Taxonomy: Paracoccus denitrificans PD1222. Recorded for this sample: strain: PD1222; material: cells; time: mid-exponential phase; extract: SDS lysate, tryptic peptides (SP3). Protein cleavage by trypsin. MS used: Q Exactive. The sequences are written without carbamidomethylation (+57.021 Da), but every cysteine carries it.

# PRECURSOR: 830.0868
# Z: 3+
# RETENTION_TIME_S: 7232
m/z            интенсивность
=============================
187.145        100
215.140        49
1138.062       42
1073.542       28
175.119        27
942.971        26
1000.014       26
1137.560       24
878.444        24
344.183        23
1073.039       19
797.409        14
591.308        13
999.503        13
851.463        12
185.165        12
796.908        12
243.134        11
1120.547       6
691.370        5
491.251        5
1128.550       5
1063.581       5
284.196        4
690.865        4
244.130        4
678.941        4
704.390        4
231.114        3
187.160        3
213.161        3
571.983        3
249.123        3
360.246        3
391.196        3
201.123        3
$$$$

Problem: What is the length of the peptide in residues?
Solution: Its length is 20 residues.

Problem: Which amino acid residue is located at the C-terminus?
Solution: Arginine (R).

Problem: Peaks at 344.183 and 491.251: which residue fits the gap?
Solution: The gap comes to 147.068. The residue that fits is phenylalanine (F), residue mass 147.068.

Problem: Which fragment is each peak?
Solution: y1 (175.119), y3 (391.196), y5 (591.308), y6 (704.390), y7 (851.463), y11++ (690.865), y13++ (796.908), y14++ (878.444), y15++ (942.971), y16++ (999.503), y17++ (1073.039), y18++ (1137.560), b2 (215.140), b3 (344.183), b4 (491.251), y4-NH3++ (244.130), y18-H2O++ (1128.550), a2 (187.145), internal-LS (201.123), internal-LE (243.134), y11++ 13C (691.370), y13++ 13C (797.409), y17++ 13C (1073.542), y18++ 13C (1138.062)

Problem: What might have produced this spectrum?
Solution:
* TLEFIEYPDREMLFLSLTDR (0.99)

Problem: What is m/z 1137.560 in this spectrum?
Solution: m/z 1137.560 corresponds to y18++, i.e. the last 18 residues (EFIEYPDREMLFLSLTDR), charge 2+.

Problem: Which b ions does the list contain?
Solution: b2, b3 and b4.

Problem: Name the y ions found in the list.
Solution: y1, y3, y5, y6, y7, y11, y13, y14, y15, y16, y17 and y18.